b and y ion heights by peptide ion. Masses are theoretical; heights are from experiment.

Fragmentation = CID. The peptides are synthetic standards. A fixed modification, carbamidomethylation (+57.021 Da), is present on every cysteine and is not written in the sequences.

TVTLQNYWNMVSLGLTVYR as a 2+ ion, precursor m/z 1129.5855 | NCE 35
338.182 8 y2+
437.251 11 y3+
538.298 25 y4+
543.314 3 b5+
651.382 12 y5+
657.357 3 b6+
708.404 100 y6+
801.411 1 y13++
820.420 11 b7+
821.488 30 y7+
858.432 3 y14++
908.520 100 y8+
922.462 1 y15++
979.004 3 y16++
1006.499 10 b8+
1007.588 37 y9+
1029.527 16 y17++
1079.062 4 y18++
1120.542 19 b9+
1138.629 18 y10+
1251.583 11 b10+
1252.672 45 y11+
1350.651 21 b11+
1437.683 8 b12+
1438.751 47 y12+
1550.767 15 b13+
1601.814 15 y13+
1607.789 3 b14+
1715.857 14 y14+
1720.873 10 b15+
1821.920 3 b16+
1843.916 5 y15+
1920.989 4 b17+

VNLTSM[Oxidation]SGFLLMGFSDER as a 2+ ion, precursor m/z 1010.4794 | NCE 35
304.162 9 y2+
327.203 3 b3+
419.188 6 y3+
428.250 5 b4+
506.221 17 y4+
515.282 3 b5+
534.263 5 y9++
607.797 5 y10++
636.308 8 y11++
653.289 21 y5+
662.318 8 b6+
679.824 3 y12++
710.310 100 y6+
749.350 14 b7+
753.342 6 y13++
796.858 6 y14++
806.371 11 b8+
841.351 85 y7+
847.382 15 y15++
903.924 41 y16++
953.440 30 b9+
954.435 92 y8+
960.945 20 y17++
1066.524 24 b10+
1067.519 48 y9+
1179.608 38 b11+
1214.587 18 y10+
1271.609 32 y11+
1310.648 33 b12+
1358.641 30 y12+
1367.670 9 b13+
1505.676 8 y13+
1514.738 20 b14+
1592.708 30 y14+
1601.770 6 b15+
1693.756 8 y15+
1716.797 8 b16+
1845.840 8 b17+

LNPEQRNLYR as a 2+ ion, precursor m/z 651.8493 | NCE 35
228.134 7 b2+
338.182 10 y2+
361.209 2 y5++
369.698 2 b6++
425.238 100 y6++
451.266 12 y3+
454.230 1 b4+
538.286 82 y8++
564.793 2 b9++
565.309 28 y4+
582.288 1 b5+
595.307 14 y9++
721.410 5 y5+
738.389 16 b6+
849.469 5 y6+
852.432 7 b7+
965.516 10 b8+
1075.564 6 y8+
1128.580 43 b9+

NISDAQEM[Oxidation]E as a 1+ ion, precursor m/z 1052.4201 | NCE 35
424.138 11 y3+
430.193 1 b4+
501.230 6 b5+
552.197 20 y4+
623.234 18 y5+
629.289 33 b6+
738.261 20 y6+
758.332 77 b7+
825.293 100 y7+
905.367 91 b8+
938.377 13 y8+

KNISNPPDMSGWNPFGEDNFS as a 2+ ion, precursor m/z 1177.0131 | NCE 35
356.229 2 b3+
443.261 5 b4+
482.188 5 y4+
542.758 4 b10++
557.304 21 b5+
571.269 1 b11++
611.231 5 y5+
654.357 6 b6+
668.252 6 y6+
721.330 4 b13++
751.410 4 b7+
769.856 7 b14++
815.321 6 y7+
843.391 7 b15++
866.437 14 b8+
871.901 11 b16++
912.373 65 y8+
936.423 8 b17++
993.936 11 b18++
997.477 21 b9+
1026.416 26 y9+
1050.958 12 b19++
1084.509 15 b10+
1124.492 100 b20++
1141.531 26 b11+
1212.496 5 y10+
1269.517 6 y11+
1327.610 29 b12+
1356.549 11 y12+
1441.653 65 b13+
1487.590 12 y13+
1538.706 5 b14+
1602.617 2 y14+
1685.774 16 b15+
1699.669 4 y15+
1742.796 5 b16+
1796.722 69 y16+
1871.838 6 b17+
1910.765 7 y17+
1986.865 4 b18+
1997.797 5 y18+

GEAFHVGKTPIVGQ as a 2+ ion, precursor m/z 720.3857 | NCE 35
258.108 2 b3+
303.166 7 y3+
405.177 2 b4+
416.250 2 y4+
512.764 5 b10++
513.303 25 y5+
518.301 25 y10++
542.236 25 b5+
569.306 20 b11++
591.835 18 y11++
614.351 11 y6+
618.840 100 b12++
627.354 19 y12++
641.304 73 b6+
647.351 30 b13++
691.875 16 y13++
698.326 71 b7+
742.446 8 y7+
799.467 70 y8+
826.421 13 b8+
898.536 29 y9+
927.468 27 b9+
1024.521 1 b10+
1035.595 14 y10+
1137.605 33 b11+
1182.663 2 y11+
1236.674 7 b12+